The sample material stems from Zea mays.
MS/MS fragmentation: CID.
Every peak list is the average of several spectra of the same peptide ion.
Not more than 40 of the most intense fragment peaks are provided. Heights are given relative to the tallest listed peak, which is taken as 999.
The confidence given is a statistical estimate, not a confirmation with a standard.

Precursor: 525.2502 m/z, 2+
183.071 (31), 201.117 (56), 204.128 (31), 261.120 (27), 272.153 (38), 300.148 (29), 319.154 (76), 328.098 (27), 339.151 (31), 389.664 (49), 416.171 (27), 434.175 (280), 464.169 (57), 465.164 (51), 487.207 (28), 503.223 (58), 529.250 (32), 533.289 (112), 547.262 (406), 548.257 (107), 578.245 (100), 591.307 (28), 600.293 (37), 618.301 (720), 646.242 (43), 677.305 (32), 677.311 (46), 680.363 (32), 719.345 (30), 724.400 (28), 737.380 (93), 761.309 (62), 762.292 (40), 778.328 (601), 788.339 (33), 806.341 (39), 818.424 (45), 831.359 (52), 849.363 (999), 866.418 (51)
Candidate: SLAC(+57.02)AIDDGK (confidence 0.99)
Modified residues: carbamidomethylation on C4; Chemical formula: C42H72N12O17S; Matched intensity: 78%; Bonds covered: 7 of 9; Order not shown by the fragments: S1-L2, G9-K10
Peak annotations:
m/z 201.117: b2
m/z 204.128: y2
m/z 272.153: b3
m/z 300.148: int AID
m/z 319.154: y3
m/z 389.664: y7++
m/z 416.171: y4-H2O
m/z 434.175: y4
m/z 503.223: b5
m/z 529.250: y5-H2O
m/z 547.262: y5
m/z 548.257: y5 isotope
m/z 600.293: y6-H2O
m/z 618.301: y6
m/z 761.309: y7-NH3
m/z 778.328: y7
m/z 831.359: y8-H2O
m/z 849.363: y8